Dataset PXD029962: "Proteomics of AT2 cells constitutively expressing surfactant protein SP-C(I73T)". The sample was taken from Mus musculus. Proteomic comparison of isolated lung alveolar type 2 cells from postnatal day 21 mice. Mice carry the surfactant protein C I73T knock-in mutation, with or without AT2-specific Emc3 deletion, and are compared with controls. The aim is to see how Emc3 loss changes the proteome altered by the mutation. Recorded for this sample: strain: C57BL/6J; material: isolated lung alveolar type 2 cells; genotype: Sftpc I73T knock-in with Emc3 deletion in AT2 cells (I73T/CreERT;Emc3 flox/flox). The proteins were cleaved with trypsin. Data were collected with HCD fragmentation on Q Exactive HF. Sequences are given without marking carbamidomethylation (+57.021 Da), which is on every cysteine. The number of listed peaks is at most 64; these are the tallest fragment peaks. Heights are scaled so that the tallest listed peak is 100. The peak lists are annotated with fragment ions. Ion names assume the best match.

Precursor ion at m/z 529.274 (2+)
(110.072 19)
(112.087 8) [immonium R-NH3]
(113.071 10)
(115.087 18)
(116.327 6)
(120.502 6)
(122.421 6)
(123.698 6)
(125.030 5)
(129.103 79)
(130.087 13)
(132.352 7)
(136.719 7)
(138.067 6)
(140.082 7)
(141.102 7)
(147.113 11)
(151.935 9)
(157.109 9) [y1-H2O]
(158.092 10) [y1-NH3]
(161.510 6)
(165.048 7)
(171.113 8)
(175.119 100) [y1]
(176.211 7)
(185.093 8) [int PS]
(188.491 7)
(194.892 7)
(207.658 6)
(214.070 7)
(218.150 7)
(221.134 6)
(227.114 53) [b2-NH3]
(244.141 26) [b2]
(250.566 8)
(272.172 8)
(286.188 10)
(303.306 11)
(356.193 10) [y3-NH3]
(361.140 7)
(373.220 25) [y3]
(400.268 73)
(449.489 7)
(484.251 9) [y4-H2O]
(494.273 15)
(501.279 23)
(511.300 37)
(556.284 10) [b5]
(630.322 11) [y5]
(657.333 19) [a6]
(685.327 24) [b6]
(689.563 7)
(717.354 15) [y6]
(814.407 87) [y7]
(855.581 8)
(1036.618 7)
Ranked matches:
1. SRPSQEPTR | very strong, 99%
Theoretical neutral mass: 1056.5312 Da; Cleavages seen: 6 of 8; Source protein: DnaJ homolog subfamily B member 1 (Dnajb1, Q9QYJ3); Location: 149-157; Organism: Mus musculus; Precursor neutral mass: 1056.533 Da